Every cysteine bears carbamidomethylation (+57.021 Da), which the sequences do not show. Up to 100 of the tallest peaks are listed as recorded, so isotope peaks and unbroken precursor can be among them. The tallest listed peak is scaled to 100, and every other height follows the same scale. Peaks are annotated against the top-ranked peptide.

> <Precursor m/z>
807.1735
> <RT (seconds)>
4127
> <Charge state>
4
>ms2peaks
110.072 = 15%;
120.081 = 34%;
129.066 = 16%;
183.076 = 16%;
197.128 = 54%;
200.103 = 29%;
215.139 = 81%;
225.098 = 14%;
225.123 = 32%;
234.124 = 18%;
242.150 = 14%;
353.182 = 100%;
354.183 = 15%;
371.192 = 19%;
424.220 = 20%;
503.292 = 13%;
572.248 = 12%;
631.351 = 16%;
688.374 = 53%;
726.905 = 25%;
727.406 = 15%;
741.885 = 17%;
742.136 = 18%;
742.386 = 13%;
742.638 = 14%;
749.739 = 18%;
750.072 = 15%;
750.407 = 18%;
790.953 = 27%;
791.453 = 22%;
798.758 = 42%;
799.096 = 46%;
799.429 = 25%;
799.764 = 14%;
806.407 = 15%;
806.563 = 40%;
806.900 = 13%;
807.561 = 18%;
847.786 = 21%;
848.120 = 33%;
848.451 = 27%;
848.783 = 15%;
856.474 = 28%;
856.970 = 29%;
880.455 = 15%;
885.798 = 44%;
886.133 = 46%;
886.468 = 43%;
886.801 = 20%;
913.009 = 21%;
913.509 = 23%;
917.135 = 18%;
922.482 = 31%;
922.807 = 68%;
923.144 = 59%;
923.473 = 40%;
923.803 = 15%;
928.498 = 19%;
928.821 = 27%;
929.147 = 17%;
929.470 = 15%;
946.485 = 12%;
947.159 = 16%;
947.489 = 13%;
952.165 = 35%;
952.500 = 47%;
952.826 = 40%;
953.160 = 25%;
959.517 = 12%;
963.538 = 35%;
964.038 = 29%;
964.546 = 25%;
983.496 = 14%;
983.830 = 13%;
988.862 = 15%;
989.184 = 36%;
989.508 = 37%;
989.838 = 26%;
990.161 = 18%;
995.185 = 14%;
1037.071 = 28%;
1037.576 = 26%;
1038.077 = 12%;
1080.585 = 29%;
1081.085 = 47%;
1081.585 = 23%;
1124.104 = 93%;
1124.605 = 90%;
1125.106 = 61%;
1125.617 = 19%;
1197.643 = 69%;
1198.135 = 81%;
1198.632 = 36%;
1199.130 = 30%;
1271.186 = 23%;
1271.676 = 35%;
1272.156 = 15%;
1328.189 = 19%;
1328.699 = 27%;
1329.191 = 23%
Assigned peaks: b3-H2O at 353.182, y22^2+ at 1124.104, y22^2+ 13C at 1124.605, y23^2+ 13C at 1198.135, a2 at 215.139, y23^2+ at 1197.643, y22^2+ 13C2 at 1125.106, y8 at 688.374, y21^2+ 13C at 1081.085, y27^3+ 13C at 952.500, y25^3+ 13C at 886.133, y23^3+ 13C at 799.096, y25^3+ at 885.798, y25^3+ 13C2 at 886.468, y23^3+ at 798.758, y27^3+ 13C2 at 952.826, y23^2+ 13C2 at 1198.632, y19^2+ at 963.538, y27^3+ at 952.165, imm(F) at 120.081, y24^3+ 13C at 848.120, b2-H2O at 225.123, y23^2+ 13C3 at 1199.130, y21^2+ at 1080.585, y19^2+ 13C at 964.038, internal QA at 200.103, y17^2+ 13C at 856.970, y17^2+ at 856.474, y20^2+ at 1037.071, y25^2+ 13C at 1328.699, y24^3+ 13C2 at 848.451, y16^2+ at 790.953, y20^2+ 13C at 1037.576, y23^3+ 13C2 at 799.429, y27^3+ 13C3 at 953.160, y19^2+ 13C2 at 964.546, y15^2+ at 726.905, y25^2+ 13C2 at 1329.191, y24^2+ at 1271.186, y21^2+ 13C2 at 1081.585, y18^2+ 13C at 913.509, y16^2+ 13C at 791.453, y18^2+ at 913.009, y24^3+ at 847.786, y25^3+ 13C3 at 886.801, b4-H2O at 424.220, b3 at 371.192, y26^3+ at 928.498, y25^2+ at 1328.189, y22^2+ 13C3 at 1125.617, y22^3+ 13C2 at 750.407, y22^3+ at 749.739, y7 at 631.351, internal GA at 129.066, b3-H2O 13C at 354.183, y22^3+ 13C at 750.072, imm(H) at 110.072, y24^3+ 13C3 at 848.783, y15^2+ 13C at 727.406, internal IQ at 242.150, y23^3+ 13C3 at 799.764, internal HS at 225.098, y5 at 503.292, y11 at 959.517, y20^2+ 13C2 at 1038.077
Best candidate: EIQAQNFFSSFTLMKLRHSSALGGASLGAR with an M+1 precursor, 0.90
Mods: none; Molecular formula: C142H226N42O42S; Theoretical neutral mass: 3223.6561 Da; Matched intensity: 72%; Bond coverage: 17 of 29; Species: Homo sapiens; Precursor neutral mass: 3224.665 Da (M+1 peak)

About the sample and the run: Organism: Homo sapiens. Digestion protease: trypsin. Dissociation method: HCD.